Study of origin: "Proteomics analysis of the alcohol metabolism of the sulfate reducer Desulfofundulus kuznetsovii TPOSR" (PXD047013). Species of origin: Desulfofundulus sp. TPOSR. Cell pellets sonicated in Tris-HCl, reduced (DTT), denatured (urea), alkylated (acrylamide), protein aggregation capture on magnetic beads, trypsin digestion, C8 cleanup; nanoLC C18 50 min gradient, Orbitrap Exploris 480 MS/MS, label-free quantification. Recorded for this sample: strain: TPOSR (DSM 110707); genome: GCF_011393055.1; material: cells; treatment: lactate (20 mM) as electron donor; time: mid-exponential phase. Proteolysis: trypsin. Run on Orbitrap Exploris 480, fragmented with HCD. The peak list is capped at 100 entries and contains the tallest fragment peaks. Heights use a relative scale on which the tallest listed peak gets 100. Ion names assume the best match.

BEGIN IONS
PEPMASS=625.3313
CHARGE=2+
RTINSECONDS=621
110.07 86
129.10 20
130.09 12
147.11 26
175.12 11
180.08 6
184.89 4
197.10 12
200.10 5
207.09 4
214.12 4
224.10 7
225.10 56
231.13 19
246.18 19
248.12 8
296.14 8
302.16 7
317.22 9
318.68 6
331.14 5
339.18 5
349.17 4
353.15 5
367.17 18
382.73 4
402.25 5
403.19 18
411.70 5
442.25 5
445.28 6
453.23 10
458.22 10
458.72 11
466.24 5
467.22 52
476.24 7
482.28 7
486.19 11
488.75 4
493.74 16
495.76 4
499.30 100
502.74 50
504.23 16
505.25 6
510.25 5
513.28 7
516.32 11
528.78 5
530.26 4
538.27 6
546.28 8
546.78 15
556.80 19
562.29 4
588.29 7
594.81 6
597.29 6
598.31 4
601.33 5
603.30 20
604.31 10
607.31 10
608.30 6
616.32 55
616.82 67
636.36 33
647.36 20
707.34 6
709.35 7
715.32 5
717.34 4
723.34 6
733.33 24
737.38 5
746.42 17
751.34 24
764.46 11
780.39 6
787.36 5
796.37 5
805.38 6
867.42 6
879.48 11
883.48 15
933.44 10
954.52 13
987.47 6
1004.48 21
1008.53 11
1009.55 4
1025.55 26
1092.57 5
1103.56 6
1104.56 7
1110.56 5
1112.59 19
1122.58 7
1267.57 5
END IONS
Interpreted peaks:
y1 +K 147.11
y2 +V 246.18
y3 +A 317.22
y4 +Q 445.28
y5 +A 516.32
y6 +M 647.36
y7 +V 746.42
y8 +H 883.48
y8 2+ 442.25
y9 +A 954.52
y10 +A 1025.55
y10 2+ 513.28
y11 +S 1112.59
y11 2+ 556.80
b2 +HS 225.10
b3 +A 296.14
b4 +A 367.17
b5 +H 504.23
b6 +V 603.30
b6 2+ 302.16
b8 +MA 805.38
b8 2+ 403.19
b9 +Q 933.44
b9 2+ 467.22
b10 +A 1004.48
b10 2+ 502.74
b11 +V 1103.56
y1-H2O 129.10
y1-NH3 130.09
y10-NH3 1008.53
b2-H2O 207.09
b4-H2O 349.17
b8-H2O 787.36
b9-H2O 2+ 458.22
b9-NH3 2+ 458.72
b10-H2O 2+ 493.74
a2 197.10
a4 339.18
a5 476.24
parent-H2O 2+ 616.32
parent-NH3 2+ 616.82
int(AQ) 200.10
int(MAQ) 331.14
imm. H 110.07
b11 iso1 1104.56
Match: HSAAHVMAQAVK, probability 0.99
Modified residues: none
Elemental formula: C53H88N18O15S
Precursor mass error: +6.7 ppm
Explained intensity: 62%
Bonds covered: 11 of 11
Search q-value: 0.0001
Protein: Threonine--tRNA ligase (thrS, A0A1M6F7E6)
Order taken from the database: none